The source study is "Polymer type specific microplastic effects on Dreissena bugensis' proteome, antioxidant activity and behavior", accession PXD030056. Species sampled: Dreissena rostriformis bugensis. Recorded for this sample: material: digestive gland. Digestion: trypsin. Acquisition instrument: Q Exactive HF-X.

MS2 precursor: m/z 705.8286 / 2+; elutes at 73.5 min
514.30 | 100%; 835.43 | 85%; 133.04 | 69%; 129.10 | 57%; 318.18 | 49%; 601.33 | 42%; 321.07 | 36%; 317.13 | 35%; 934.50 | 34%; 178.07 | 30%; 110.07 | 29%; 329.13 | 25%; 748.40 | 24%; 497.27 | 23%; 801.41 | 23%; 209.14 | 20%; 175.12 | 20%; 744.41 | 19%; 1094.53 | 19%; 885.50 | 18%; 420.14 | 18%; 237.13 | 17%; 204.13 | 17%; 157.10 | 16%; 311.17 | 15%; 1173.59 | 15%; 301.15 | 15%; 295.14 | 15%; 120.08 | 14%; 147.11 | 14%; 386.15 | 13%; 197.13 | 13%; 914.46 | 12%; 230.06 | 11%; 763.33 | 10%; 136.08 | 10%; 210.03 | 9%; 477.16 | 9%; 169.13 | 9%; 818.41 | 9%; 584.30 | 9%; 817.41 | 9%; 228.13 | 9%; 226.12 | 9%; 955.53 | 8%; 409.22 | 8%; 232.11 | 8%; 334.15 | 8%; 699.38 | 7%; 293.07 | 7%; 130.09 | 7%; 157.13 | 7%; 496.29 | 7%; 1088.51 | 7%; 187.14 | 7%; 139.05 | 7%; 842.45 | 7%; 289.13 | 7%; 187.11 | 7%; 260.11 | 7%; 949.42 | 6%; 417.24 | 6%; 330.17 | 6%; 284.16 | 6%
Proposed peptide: GVC[Carbamidomethyl]C[Carbamidomethyl]VSFSPVNGK, probability 0.99
Modified residues: carbamidomethylation on C3 and carbamidomethylation on C4 | Chemical formula: C59H95N17O19S2 | Precursor error: -0.4 ppm | Explained intensity: 67% | Backbone bonds with an ion: 11 of 12 | Measured neutral mass: 1409.643 Da
Ions assigned: 147.11 = y(1), 204.13 = y(2), 318.18 = y(3), 417.24 = y(4), 514.30 = y(5), 601.33 = y(6), 748.40 = y(7), 835.43 = y(8), 934.50 = y(9), 1094.53 = y(10), 157.10 = b(2), 317.13 = b(3), 477.16 = b(4), 130.09 = y(1)-NH3, 187.11 = y(2)-NH3, 301.15 = y(3)-NH3, 497.27 = y(5)-NH3, 584.30 = y(6)-NH3, 818.41 = y(8)-NH3, 409.22 = y(8)-H2O^2+, 129.10 = a(2), 289.13 = a(3), 169.13 = internal PV-CO, 197.13 = internal PV, 232.11 = internal VC[Carbamidomethyl]-CO, 260.11 = internal VC[Carbamidomethyl], 284.16 = internal SPV, 293.07 = internal C[Carbamidomethyl]C[Carbamidomethyl]-CO, 311.17 = internal PVN, 321.07 = internal C[Carbamidomethyl]C[Carbamidomethyl], 420.14 = internal VC[Carbamidomethyl]C[Carbamidomethyl], 120.08 = imm. F, 133.04 = imm. C(cam)